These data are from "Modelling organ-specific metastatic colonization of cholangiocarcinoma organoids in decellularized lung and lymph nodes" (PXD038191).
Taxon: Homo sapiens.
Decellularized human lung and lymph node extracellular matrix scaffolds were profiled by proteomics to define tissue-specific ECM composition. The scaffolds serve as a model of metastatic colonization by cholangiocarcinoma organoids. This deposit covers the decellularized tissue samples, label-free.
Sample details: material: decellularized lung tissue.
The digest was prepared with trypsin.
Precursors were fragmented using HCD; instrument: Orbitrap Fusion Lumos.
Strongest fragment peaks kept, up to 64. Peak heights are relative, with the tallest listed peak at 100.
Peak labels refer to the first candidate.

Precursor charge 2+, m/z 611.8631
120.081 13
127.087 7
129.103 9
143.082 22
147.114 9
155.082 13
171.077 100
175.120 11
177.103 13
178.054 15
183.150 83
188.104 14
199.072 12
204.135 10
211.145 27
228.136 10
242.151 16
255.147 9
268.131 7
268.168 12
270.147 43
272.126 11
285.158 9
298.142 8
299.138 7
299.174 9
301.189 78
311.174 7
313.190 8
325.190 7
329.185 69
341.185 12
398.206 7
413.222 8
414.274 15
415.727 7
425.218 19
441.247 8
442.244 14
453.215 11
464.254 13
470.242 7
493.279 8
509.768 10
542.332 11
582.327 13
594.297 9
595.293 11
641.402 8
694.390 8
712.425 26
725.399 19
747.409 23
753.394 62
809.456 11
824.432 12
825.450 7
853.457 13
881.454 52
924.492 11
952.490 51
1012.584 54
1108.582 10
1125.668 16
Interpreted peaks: 147.114 (y1 +K) | 204.135 (y2 +G) | 301.189 (y3 +P) | 414.274 (y4 +L) | 542.332 (y5 +Q) | 641.402 (y6 +V) | 1012.584 (y11) | 1125.668 (y12 +L) | 211.145 (b2 +PL) | 268.168 (b3 +G) | 325.190 (b4 +G) | 582.327 (b7 +SVA) | 809.456 (b9 +VQ) | 129.103 (y1-H2O) | 493.279 (b6-H2O) | 183.150 (a2) | 228.136 (internal LGG) | 299.174 (internal AVQ)
Possible sequences:
#1 PLGGSVAVQLPGK [high, 99%]
Molecular formula: C55H95N15O16
Calculated monoisotopic mass: 1221.7081 Da
Mass error: +2.9 ppm
Cleavages seen: 10 of 12
Protein match: Matrix metalloproteinase-28 (MMP28, Q9H239)
Residues: 286-298
Species: Homo sapiens
Order taken from the database: S5-A7